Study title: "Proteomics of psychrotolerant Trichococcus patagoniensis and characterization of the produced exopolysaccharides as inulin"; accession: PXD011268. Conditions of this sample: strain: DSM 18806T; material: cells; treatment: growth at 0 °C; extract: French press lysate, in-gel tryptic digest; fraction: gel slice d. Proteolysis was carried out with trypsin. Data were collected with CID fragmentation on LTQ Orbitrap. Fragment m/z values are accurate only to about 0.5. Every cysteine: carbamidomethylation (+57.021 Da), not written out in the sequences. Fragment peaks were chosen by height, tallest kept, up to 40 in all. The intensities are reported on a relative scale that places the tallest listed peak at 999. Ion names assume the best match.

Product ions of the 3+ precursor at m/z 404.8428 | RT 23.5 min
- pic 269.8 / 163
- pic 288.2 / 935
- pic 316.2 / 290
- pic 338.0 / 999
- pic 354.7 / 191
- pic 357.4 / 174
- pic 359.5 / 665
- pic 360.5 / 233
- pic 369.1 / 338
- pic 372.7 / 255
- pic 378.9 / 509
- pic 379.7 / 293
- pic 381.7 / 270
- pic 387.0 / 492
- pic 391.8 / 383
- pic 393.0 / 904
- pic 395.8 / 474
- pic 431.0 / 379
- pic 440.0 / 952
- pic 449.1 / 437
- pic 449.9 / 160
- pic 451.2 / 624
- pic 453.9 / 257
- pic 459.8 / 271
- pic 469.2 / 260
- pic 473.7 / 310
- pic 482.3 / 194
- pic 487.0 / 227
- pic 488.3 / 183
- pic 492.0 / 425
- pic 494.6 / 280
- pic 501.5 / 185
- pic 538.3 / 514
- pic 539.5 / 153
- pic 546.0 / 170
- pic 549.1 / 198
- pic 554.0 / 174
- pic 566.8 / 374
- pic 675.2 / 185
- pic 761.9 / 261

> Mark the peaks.
y2 288.2, y3 451.2, y4 538.3, y4++ 269.8, y7++ 469.2, y8++ 549.1, b5 675.2, b5++ 338.0, b6++ 381.7, b6-H2O++ 372.7, y4 13C 539.5

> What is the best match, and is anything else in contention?
#1 DCHFDSYIR: almost certain, 99%

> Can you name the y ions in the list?
y2, y3, y4, y7 and y8.

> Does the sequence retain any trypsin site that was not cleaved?
The peptide contains none.

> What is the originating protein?
Ribonuclease 3 (rnc, A0A2T5IAF0), residues 93 to 101.

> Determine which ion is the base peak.
The peak at m/z 338.0 is assigned to b5++, which represents the first 5 residues (DCHFD), charge 2+.